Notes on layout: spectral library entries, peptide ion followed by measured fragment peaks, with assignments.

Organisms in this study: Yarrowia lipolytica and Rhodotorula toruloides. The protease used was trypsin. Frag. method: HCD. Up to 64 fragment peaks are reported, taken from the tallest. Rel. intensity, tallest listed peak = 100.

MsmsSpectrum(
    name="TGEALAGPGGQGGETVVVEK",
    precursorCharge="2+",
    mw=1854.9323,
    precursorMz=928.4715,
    peaks={139.836: 8, 147.112: (10, "y_1"), 148.578: 8, 178.319: 67, 190.729: 9, 258.109: (15, "internal GEA"), 271.003: 11, 285.696: 10, 288.118: (10, "b_3"), 359.159: (36, "b_4"), 375.224: (15, "y_3"), 427.218: 13, 474.294: (17, "y_4"), 512.274: 11, 515.285: (14, "a_6"), 525.267: (17, "b_6-H2O"), 543.279: (15, "b_6"), 565.274: 15, 582.290: (21, "b_7-H2O"), 600.291: 15, 628.828: (27, "y_13++"), 657.344: (17, "y_14++"), 692.858: (17, "y_15++"), 707.824: 12, 793.336: 20, 917.491: (26, "y_9"), 919.458: (13, "parent-H2O++"), 1051.456: 13, 1102.575: (17, "y_11"), 1159.600: (14, "y_12"), 1217.075: 12, 1256.657: (82, "y_13"), 1313.672: (100, "y_14"), 1384.711: (61, "y_15"), 1707.211: 13}
)
Confidence: secure

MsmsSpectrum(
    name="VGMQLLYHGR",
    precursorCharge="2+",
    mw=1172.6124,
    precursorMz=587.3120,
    peaks={110.070: (4, "H immonium"), 120.079: 10, 130.085: 5, 136.074: (10, "Y immonium"), 147.111: 8, 149.073: 6, 157.096: (7, "b_2"), 161.072: 5, 173.128: 5, 175.118: (11, "y_1"), 178.321: 17, 193.095: 5, 201.067: 5, 207.112: 5, 221.090: 5, 232.138: (25, "y_2"), 243.114: 6, 260.104: (16, "internal MQ"), 288.135: (8, "b_3"), 292.127: 7, 299.129: 5, 305.162: 13, 311.491: 5, 314.151: 5, 317.126: (16, "internal GMQ"), 369.197: (46, "y_3"), 381.210: 6, 399.166: (14, "b_4-NH3"), 400.228: 31, 401.230: 94, 416.192: (20, "b_4"), 417.175: 7, 430.210: (17, "internal GMQL"), 434.739: 17, 435.232: (16, "y_7-NH3++"), 443.747: (12, "y_7++"), 484.257: 8, 491.747: (9, "b_9-NH3++"), 501.285: (6, "a_5"), 509.265: (43, "y_8++"), 529.274: (17, "b_5"), 532.169: 6, 532.260: (90, "y_4"), 537.776: (61, "y_9++"), 543.288: 5, 578.305: (11, "parent-H2O++"), 578.800: (14, "parent-NH3++"), 597.337: 5, 642.367: (9, "b_6"), 645.343: (100, "y_5"), 661.571: 5, 758.426: (98, "y_6"), 768.375: 10, 824.476: 6, 830.445: 5, 869.456: (11, "y_7-NH3"), 881.472: 7, 886.484: (49, "y_7"), 916.421: 5, 942.473: (10, "b_8"), 945.461: 7, 974.446: 6, 1017.529: (11, "y_8"), 1074.541: (25, "y_9")}
)
Confidence: secure